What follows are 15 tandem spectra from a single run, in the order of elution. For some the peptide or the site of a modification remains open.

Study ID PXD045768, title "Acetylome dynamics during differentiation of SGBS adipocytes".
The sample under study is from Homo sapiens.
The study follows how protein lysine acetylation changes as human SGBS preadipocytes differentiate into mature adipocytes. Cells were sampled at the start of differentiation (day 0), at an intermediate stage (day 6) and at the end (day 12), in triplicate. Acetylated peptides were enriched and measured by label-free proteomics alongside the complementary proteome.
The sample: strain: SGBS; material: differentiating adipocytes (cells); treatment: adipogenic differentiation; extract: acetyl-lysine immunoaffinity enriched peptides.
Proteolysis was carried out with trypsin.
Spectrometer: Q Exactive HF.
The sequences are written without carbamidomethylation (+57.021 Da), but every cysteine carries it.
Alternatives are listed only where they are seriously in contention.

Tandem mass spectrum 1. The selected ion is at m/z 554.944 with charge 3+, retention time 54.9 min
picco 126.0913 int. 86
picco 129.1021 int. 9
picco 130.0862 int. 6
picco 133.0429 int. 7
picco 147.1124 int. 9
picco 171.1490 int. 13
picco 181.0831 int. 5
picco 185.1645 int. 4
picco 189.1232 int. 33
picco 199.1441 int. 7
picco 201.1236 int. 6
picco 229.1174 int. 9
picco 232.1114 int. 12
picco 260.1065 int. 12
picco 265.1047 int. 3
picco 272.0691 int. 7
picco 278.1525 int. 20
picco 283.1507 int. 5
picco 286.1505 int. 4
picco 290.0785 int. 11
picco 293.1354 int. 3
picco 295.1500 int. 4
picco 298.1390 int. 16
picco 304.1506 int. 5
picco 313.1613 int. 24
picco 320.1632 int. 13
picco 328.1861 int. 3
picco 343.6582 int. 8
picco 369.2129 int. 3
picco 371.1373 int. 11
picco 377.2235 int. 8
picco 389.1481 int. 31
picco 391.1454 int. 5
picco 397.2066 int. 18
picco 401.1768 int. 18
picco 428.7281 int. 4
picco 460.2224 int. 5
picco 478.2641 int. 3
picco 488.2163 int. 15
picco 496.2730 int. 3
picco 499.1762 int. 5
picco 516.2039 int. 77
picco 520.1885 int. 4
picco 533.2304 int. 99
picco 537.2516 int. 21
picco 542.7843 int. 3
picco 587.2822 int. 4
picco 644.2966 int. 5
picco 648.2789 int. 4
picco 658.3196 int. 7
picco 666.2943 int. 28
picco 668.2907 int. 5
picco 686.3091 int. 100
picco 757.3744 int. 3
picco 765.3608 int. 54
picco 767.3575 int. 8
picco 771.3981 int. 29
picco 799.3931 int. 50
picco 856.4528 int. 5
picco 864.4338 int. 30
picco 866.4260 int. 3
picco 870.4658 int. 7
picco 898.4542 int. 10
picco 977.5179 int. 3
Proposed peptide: REDDK(+42.01)LVVECVMK
Assignment confidence: firm
Modifications: acetylation on K5; Chemical formula: C69H119N19O24S2; Monoisotopic mass: 1661.8117 Da; Backbone bonds with an ion: 11 of 12; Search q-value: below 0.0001; Organism: Homo sapiens; Order not fixed by the main ion series: R1-E2
Labelled peaks:
imm(K(ac)-NH3) 126.0913
y1-H2O 129.1021
y1-NH3 130.0862
imm(C(cam)) 133.0429
y1 147.1124
int(VV-CO) 171.1490
int(VV) 199.1441
int(VE-CO) 201.1236
int(VE) 229.1174
int(CV-CO) 232.1114
int(CV) 260.1065
int(EC-H2O) 272.0691
y2 278.1525
b2 286.1505
int(EC) 290.0785
int(VVE) 328.1861
b5^2+ 343.6582
int(VEC-H2O) 371.1373
y3 377.2235
int(VEC) 389.1481
int(CVM) 391.1454
b3 401.1768
int(VVEC) 488.2163
b4-NH3 499.1762
b4 516.2039
int(ECVM) 520.1885
y4 537.2516
y5-H2O 648.2789
y5 666.2943
b5 686.3091
y6 765.3608
a6 771.3981
b6 799.3931
y7 864.4338
a7 870.4658
b7 898.4542
y8 977.5179

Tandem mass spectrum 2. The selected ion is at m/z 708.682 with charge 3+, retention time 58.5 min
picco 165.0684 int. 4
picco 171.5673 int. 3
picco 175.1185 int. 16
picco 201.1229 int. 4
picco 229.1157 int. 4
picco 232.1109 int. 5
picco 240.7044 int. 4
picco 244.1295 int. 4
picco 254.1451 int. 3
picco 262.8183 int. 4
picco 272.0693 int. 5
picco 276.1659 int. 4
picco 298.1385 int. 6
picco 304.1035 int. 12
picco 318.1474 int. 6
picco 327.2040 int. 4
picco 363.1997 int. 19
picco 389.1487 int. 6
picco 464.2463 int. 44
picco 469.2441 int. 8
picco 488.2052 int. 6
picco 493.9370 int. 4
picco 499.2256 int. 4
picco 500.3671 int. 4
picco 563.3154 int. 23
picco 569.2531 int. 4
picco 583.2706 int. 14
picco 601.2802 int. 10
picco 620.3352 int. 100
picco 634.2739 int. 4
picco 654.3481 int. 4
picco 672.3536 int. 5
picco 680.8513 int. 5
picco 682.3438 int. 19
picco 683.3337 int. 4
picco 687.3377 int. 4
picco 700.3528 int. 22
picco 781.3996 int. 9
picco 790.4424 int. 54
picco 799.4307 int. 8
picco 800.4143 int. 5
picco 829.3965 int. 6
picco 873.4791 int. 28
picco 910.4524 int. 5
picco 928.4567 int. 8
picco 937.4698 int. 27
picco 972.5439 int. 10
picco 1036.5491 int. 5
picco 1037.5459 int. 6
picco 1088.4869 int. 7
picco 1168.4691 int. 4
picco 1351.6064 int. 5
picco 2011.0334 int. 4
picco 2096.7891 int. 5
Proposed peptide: EDDKLVVECVM(+15.99)K(+42.01)GVTSTR
Assignment confidence: firm
Modifications: oxidation on M11 and acetylation on K12; Chemical formula: C87H150N24O33S2; Monoisotopic mass: 2123.0239 Da; Backbone bonds with an ion: 14 of 17; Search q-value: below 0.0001; Organism: Homo sapiens; Order not fixed by the main ion series: E1-K4
Labelled peaks:
y1 175.1185
int(VT) 201.1229
int(DK) 244.1295
y2 276.1659
int(M(+15.99)K(+42.01)) 318.1474
int(K(+42.01)GV) 327.2040
y3 363.1997
int(VEC) 389.1487
y4 464.2463
y8^2+ 469.2441
b4 488.2052
y5 563.3154
b5-H2O 583.2706
b5 601.2802
y6 620.3352
a6 672.3536
b6-H2O 682.3438
b6-NH3 683.3337
b6 700.3528
b7-H2O 781.3996
y7 790.4424
b7 799.4307
y8-CH4SO 873.4791
b8-H2O 910.4524
b8 928.4567
y8 937.4698
y9-CH4SO 972.5439
y9 1036.5491
y9 isotope 1037.5459
b9 1088.4869

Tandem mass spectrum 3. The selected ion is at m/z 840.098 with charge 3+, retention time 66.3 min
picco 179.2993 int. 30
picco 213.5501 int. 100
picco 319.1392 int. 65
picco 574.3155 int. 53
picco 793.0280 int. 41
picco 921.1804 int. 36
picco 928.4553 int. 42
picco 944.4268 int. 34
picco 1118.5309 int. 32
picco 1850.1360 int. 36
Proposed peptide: NGFIQSLKDDPSQSTNVLGEAK(+42.01)K
Assignment confidence: tentative
Labelled peaks:
b3 319.1392
y5 574.3155
b10 1118.5309

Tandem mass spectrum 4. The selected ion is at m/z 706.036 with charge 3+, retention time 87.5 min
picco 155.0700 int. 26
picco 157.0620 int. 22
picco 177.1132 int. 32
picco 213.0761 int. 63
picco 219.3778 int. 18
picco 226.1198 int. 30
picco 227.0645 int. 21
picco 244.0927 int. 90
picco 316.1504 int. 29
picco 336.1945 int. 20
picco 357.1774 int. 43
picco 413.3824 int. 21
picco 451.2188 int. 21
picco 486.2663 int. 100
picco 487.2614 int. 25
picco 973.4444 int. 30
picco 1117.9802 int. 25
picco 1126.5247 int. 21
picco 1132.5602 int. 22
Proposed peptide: DQLIYNLLK(+42.01)EEQTPQNK
Assignment confidence: good
Modifications: acetylation on K9; Chemical formula: C93H150N24O32; Monoisotopic mass: 2115.0848 Da; Backbone bonds with an ion: 4 of 16; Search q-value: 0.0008; Organism: Homo sapiens; Order not fixed by the main ion series: D1-Q2, I4-K9, E10-T13, P14-K17
Labelled peaks:
int(PQ) 226.1198
b2-NH3 227.0645
b2 244.0927
b3 357.1774
y4 486.2663
y8 973.4444
y9-NH3 1126.5247

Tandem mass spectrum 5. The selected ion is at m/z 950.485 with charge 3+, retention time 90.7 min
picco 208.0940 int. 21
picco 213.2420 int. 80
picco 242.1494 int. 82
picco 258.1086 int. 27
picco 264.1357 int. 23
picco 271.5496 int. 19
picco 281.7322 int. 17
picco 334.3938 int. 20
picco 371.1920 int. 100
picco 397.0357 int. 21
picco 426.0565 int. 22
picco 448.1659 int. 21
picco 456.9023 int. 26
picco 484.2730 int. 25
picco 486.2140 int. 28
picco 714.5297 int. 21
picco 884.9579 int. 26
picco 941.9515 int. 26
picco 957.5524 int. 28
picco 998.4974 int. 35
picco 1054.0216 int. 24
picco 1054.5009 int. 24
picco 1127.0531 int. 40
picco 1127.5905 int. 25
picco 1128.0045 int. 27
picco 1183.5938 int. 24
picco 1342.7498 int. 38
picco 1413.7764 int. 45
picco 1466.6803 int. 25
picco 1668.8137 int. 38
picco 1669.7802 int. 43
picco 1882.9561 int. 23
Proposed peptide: IQEIIEQLDVTTSEYEK(+42.01)EKLNER
Assignment confidence: tentative
Alternative assignments: IQEIIEQLDVTTSEYEKEK(+42.01)LNER (speculative)
The doubt is over which residue is modified.
Organism: Homo sapiens
Labelled peaks (best match):
b2 242.1494
b3 371.1920
b4 484.2730
y15^2+ 941.9515
y16^2+ 998.4974
y17-NH3^2+ 1054.0216
y18^2+ 1127.0531
y19^2+ 1183.5938
y13 1668.8137

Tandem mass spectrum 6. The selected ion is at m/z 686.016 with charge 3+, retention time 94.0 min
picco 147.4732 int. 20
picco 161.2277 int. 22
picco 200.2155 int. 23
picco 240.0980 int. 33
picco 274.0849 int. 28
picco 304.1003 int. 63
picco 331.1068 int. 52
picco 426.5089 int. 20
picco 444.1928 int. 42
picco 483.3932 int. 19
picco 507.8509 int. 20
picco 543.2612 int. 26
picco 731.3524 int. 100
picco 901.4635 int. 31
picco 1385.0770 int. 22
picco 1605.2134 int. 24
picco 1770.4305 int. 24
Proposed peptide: (+42.01)-ACGLVASNLNLK(+42.01)PGECLR
Assignment confidence: good
Modifications: acetylation on the N-terminus and acetylation on K12; Chemical formula: C86H146N26O28S2; Monoisotopic mass: 2055.0241 Da; Backbone bonds with an ion: 6 of 17; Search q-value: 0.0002; Organism: Homo sapiens; Order not fixed by the main ion series: A1-C2, A6-L11, P13-R18
Labelled peaks:
b2 274.0849
b3 331.1068
b4 444.1928
b5 543.2612
y6 731.3524
y7 901.4635

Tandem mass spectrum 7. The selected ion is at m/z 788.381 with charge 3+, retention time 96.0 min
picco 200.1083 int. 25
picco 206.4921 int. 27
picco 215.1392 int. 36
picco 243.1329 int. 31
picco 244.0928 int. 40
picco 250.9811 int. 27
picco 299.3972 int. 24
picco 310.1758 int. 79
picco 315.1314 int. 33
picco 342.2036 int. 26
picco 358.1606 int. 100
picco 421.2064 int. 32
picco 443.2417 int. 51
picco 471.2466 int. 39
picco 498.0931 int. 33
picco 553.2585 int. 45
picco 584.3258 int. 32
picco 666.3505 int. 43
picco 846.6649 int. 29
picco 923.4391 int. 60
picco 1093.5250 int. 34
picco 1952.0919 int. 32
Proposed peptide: LEDLLQDAQDEK(+42.01)EQLNEYK
Assignment confidence: good
Modifications: acetylation on K12; Chemical formula: C101H159N25O40; Monoisotopic mass: 2362.1176 Da; Backbone bonds with an ion: 8 of 18; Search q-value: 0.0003; Organism: Homo sapiens; Order not fixed by the main ion series: L1-E2, Q6-K12, E13-Q14, N16-E17, Y18-K19
Labelled peaks:
a2 215.1392
b2 243.1329
int(QD) 244.0928
y2 310.1758
int(QDA) 315.1314
int(DLL) 342.2036
b3 358.1606
y3-H2O 421.2064
b4 471.2466
y4 553.2585
b5 584.3258
y5 666.3505
y7 923.4391

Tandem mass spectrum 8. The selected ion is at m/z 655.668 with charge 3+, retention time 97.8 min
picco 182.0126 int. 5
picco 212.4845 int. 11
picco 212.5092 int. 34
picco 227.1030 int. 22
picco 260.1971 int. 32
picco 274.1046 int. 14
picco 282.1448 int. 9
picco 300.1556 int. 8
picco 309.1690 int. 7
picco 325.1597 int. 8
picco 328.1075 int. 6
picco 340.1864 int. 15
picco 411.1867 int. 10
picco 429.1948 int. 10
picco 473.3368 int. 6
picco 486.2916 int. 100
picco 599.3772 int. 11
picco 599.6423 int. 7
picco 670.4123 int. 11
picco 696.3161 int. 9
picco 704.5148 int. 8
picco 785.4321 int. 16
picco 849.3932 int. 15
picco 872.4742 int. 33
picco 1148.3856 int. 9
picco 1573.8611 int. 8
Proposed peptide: VSSFEEK(+42.01)MISDAIPELK
Assignment confidence: good
Modifications: acetylation on K7; Chemical formula: C87H141N19O30S; Monoisotopic mass: 1963.9812 Da; Backbone bonds with an ion: 7 of 16; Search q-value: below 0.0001; Organism: Homo sapiens; Order not fixed by the main ion series: V1-K7, M8-I9, P14-E15, L16-K17
Labelled peaks:
int(PE) 227.1030
y2 260.1971
int(SDA) 274.1046
int(EK(+42.01)-H2O) 282.1448
int(EK(+42.01)) 300.1556
int(IPE) 340.1864
int(EEK(+42.01)-H2O) 411.1867
int(EEK(+42.01)) 429.1948
y4 486.2916
y5 599.3772
y6 670.4123
y7 785.4321
b7 849.3932
y8 872.4742

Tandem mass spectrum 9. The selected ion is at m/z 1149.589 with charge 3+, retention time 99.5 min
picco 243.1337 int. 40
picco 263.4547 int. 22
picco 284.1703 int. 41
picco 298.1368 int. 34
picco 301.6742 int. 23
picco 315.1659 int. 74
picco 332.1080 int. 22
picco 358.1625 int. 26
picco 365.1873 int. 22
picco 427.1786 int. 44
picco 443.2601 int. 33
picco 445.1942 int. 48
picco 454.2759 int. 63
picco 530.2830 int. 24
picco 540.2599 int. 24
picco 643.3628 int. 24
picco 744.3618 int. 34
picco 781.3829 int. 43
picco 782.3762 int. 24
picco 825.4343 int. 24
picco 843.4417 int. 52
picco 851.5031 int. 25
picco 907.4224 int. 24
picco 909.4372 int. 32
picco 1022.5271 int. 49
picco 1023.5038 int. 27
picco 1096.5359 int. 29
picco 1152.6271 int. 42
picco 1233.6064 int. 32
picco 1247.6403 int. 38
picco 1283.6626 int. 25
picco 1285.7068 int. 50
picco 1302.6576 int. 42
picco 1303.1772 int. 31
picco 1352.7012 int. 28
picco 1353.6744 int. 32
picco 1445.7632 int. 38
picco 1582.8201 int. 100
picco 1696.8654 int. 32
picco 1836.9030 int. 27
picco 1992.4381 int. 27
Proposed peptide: LEDSLWVSLTDQHVQLPMAMTAENLAVK(+42.01)HK
Assignment confidence: good
Modifications: acetylation on K28; Chemical formula: C152H244N40O47S2; Monoisotopic mass: 3445.7374 Da; Backbone bonds with an ion: 11 of 29; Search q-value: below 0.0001; Organism: Homo sapiens; Order not fixed by the main ion series: L1-E2, L5-W6, S8-L16, P17-A19, T21-E23, N24-V27, H29-K30
Labelled peaks:
b2 243.1337
y2 284.1703
int(EDS) 332.1080
b3 358.1625
b4-H2O 427.1786
b4 445.1942
y3 454.2759
b5-H2O 540.2599
b6 744.3618
y7 851.5031
y10 1152.6271
y11 1283.6626
y23^2+ 1302.6576
y14 1582.8201

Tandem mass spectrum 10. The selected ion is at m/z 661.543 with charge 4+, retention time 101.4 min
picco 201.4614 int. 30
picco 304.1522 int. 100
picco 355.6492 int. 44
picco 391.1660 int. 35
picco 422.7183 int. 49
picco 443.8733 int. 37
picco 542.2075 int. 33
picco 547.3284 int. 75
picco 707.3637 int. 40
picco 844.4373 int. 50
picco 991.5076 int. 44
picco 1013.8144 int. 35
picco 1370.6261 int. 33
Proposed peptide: PSQMEHAMETMMFTFHK(+42.01)FAGDK
Assignment confidence: tentative
Labelled peaks:
b6^2+ 355.6492
b7^2+ 391.1660
y7^2+ 422.7183
y6 707.3637
y7 844.4373
y8 991.5076

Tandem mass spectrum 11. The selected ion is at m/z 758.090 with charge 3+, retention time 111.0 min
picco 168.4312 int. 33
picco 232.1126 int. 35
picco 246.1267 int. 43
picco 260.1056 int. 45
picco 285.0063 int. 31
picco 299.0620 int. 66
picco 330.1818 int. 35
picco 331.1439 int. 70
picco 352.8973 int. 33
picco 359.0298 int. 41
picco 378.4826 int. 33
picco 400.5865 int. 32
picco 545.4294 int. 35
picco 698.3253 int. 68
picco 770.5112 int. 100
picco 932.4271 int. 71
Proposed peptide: CVAVGPGGYAVVVCIGQIVLLK
Assignment confidence: tentative
Labelled peaks:
a2 232.1126
b2 260.1056
b3 331.1439
b8 698.3253
y7 770.5112
b10 932.4271

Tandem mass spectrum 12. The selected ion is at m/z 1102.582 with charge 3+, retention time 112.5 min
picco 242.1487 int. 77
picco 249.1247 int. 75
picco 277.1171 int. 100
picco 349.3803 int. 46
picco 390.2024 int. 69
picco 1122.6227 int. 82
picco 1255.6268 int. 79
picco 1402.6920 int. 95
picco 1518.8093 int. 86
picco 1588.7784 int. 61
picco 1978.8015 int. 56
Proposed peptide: EFLLGFQFIFASMQKPEGLPHISDVVLDK
Assignment confidence: tentative
Labelled peaks:
a2 249.1247
b2 277.1171
b3 390.2024
y10 1122.6227
y14 1518.8093

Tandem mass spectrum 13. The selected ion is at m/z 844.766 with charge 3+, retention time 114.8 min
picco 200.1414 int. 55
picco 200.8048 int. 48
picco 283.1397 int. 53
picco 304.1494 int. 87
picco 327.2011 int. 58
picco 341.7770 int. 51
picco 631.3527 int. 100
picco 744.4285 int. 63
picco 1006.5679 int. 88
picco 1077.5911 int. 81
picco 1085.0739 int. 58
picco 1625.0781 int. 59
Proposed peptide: NLVEADYSYWTLAYVISLQGAR
Assignment confidence: tentative
Labelled peaks:
a2 200.1414
b3 327.2011
y6 631.3527
y7 744.4285
y9 1006.5679
y10 1077.5911

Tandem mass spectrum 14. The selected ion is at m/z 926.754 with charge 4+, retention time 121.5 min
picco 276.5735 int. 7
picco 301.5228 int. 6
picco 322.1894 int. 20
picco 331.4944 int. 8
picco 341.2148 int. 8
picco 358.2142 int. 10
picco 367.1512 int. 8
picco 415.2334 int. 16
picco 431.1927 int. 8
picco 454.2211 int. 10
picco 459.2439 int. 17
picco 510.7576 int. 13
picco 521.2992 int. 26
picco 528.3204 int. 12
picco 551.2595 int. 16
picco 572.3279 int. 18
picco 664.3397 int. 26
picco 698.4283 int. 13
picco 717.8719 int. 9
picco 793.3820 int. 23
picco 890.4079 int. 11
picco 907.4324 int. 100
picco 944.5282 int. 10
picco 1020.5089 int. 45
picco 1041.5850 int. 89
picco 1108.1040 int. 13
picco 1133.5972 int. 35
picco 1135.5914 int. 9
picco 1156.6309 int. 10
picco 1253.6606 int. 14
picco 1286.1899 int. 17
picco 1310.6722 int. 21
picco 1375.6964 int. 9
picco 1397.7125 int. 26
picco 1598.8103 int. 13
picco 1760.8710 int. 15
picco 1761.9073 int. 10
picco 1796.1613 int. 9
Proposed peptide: AHLNDLENIIPFLGIGLLYSLSGPDPSTAILHFR
Assignment confidence: good
Modifications: none; Chemical formula: C172H267N43O48; Monoisotopic mass: 3702.9774 Da; Backbone bonds with an ion: 16 of 33; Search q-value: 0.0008; Organism: Homo sapiens; Order not fixed by the main ion series: A1-L3, N4-D5, P11-L18, Y19-L21, S27-I30, H32-R34
Labelled peaks:
b3 322.1894
int(NII) 341.2148
int(IPF) 358.2142
int(PFLG) 415.2334
b8^2+ 454.2211
y3 459.2439
b9^2+ 510.7576
y9^2+ 521.2992
int(PFLGI) 528.3204
b5 551.2595
y4 572.3279
b6 664.3397
b7 793.3820
b8-NH3 890.4079
b8 907.4324
y8 944.5282
b9 1020.5089
y9 1041.5850
b10 1133.5972
y10 1156.6309
y11 1253.6606
y24^2+ 1286.1899
y12 1310.6722
y13 1397.7125
y16 1760.8710

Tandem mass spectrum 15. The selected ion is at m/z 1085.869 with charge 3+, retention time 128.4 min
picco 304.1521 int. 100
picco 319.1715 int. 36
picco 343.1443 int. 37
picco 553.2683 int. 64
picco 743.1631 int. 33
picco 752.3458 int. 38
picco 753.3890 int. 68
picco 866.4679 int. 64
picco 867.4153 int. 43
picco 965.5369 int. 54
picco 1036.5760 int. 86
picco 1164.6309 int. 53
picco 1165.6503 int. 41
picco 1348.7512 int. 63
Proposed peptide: MTQIM(+15.99)FEAFNTPAM(+15.99)YVAIQAVLSLYASGR
Assignment confidence: fair
Alternative assignments: M(+15.99)TQIMFEAFNTPAM(+15.99)YVAIQAVLSLYASGR (speculative); M(+15.99)TQIM(+15.99)FEAFNTPAMYVAIQAVLSLYASGR (speculative)
The doubt is over which residue is modified.
Organism: Homo sapiens
Labelled peaks (best match):
y3 319.1715
b3-H2O 343.1443
y5 553.2683
y7 753.3890
y8 866.4679
y9 965.5369
y10 1036.5760
y11 1164.6309
y13 1348.7512